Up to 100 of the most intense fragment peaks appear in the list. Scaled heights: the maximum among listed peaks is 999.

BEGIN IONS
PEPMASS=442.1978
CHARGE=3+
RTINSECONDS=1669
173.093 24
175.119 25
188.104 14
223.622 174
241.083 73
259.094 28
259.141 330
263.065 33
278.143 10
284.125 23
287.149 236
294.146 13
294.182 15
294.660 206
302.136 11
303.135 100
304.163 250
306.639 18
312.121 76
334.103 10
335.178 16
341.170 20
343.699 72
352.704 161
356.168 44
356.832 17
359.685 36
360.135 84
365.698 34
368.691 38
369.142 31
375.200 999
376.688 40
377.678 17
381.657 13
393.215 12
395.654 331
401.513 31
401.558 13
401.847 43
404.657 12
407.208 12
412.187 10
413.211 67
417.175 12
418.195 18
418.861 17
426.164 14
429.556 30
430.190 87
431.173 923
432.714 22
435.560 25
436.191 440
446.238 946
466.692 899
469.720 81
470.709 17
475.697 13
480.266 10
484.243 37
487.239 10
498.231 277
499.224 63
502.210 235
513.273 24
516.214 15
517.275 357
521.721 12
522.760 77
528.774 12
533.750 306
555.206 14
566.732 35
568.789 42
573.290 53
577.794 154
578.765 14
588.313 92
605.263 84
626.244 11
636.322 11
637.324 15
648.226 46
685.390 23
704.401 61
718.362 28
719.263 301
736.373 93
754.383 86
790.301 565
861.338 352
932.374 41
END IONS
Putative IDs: {"EEAGGEAAAAAAER with a sodium ion in place of a proton (+21.982 Da) (unlocalised)": "90%"}
Protein: AT-rich interactive domain-containing protein 1A (Arid1a, A2BH40) | Species: Mus musculus | Neutral mass: 1323.572 Da
What each peak is:
m/z 375.200: y(3)+
m/z 446.238: y(4)+
m/z 790.301: b(9)-H2O+
m/z 436.191: parent-H2O+++
m/z 517.275: y(5)+
m/z 861.338: b(10)-H2O+
m/z 259.141: y(5)++
m/z 533.750: y(12)++
m/z 719.263: b(8)-H2O+
m/z 498.231: y(11)++
m/z 304.163: y(2)+
m/z 294.660: y(6)++
m/z 223.622: y(4)++
m/z 588.313: y(6)+
m/z 469.720: y(10)++
m/z 312.121: b(3)-H2O+
m/z 241.083: b(2)-H2O+
m/z 648.226: b(7)-H2O+
m/z 356.168: y(12)+++
m/z 932.374: b(11)-H2O+
m/z 365.698: y(8)++
m/z 369.142: b(4)-H2O+
m/z 259.094: b(2)+
m/z 175.119: y(1)+
m/z 426.164: b(5)-H2O+
m/z 188.104: y(3)++
m/z 302.136: a(3)+

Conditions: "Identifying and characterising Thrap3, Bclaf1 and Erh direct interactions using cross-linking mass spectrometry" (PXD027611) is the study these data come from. Derived from Mus musculus. Sample details: strain: mouse embryonic stem cells; material: nuclear extract; treatment: DSSO cross-linking; extract: anti-ARID1A immunoprecipitation, high-pH reversed-phase fractionated. Digest: trypsin. Fragmentation: CID; instrument: Orbitrap Fusion Lumos.